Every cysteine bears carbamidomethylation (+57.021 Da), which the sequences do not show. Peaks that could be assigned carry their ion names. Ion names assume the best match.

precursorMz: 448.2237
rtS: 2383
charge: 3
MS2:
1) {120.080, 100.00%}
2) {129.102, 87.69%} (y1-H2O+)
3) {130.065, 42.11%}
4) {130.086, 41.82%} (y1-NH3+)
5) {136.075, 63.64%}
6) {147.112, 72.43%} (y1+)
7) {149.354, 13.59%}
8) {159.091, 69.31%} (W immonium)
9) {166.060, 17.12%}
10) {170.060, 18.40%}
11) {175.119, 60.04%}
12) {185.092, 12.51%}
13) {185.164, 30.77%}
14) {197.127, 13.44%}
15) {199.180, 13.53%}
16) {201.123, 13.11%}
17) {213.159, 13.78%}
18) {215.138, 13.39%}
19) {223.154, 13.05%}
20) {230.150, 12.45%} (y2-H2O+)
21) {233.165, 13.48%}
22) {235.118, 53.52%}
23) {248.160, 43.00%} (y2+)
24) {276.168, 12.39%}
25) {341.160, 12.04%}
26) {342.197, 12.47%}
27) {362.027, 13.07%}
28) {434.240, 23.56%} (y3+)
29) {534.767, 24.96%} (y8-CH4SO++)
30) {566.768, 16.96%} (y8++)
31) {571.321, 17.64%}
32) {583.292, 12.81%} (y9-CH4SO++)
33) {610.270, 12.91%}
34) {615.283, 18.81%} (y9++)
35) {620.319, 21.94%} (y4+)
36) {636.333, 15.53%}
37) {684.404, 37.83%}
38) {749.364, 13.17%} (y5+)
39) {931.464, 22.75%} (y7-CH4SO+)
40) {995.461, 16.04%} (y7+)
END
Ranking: {"LPHM[Oxidation]VEWWTK": "fairly high"}
Formula: C64H91N15O15S | Bonds covered: 8 of 9 | Order taken from the database: M4-V5

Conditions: Sample details: organism: Meandrina meandrites; material: coral nubbin (tissue with skeleton). Digest: trypsin. What were the spectra measured on? Orbitrap Fusion Lumos.